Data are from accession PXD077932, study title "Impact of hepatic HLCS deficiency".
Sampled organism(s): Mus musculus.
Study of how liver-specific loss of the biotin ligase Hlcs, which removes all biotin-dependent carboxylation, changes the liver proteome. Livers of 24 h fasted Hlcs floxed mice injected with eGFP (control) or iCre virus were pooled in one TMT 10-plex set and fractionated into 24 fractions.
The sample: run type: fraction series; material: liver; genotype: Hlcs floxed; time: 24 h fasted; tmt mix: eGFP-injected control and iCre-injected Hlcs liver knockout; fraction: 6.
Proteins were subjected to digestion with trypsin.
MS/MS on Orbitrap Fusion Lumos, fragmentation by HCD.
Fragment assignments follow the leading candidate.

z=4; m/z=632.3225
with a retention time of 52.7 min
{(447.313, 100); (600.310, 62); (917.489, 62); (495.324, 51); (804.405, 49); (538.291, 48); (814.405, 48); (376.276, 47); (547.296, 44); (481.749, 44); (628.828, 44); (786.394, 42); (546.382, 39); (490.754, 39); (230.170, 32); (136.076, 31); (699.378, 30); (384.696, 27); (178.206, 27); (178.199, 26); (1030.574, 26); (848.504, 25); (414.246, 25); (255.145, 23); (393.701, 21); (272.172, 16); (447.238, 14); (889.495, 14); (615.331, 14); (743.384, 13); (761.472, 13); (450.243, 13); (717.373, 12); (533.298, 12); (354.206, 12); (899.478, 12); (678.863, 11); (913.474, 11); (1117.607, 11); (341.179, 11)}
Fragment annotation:
272.172	y2 +PR
414.246	y4 +AA
600.310	y6 +GE
699.378	y7 +V
814.405	y8 +D
913.474	y9 +V
495.324	b2 +K(tmt)H
354.206	b4²⁺ +PD
447.238	b6²⁺ +AD
490.754	b7²⁺ +S
547.296	b8²⁺ +L
628.828	b9²⁺ +Y
255.145	y2-NH3
481.749	b7-H2O²⁺
538.291	b8-H2O²⁺
136.076	immonium Y
230.170	intact tag
Top hit: K(tmt)HPDADSLYVEEVDVGEAAPR
How sure: 0.90
Alternatives: (tmt)-KHPDADSLYVEEVDVGEAAPR [0.10]
PTMs: a TMT 6/10/11-plex tag on K1; Molecular formula: C107[13C]4H173N28[15N]O38; Calculated mass: 2525.2601 Da; Share of listed intensity explained: 48%; Precursor neutral mass: 2525.261 Da; Residues the ladder does not order: K1-H2, P3-D4, A5-D6, V10-E12, G16-E17, P20-R21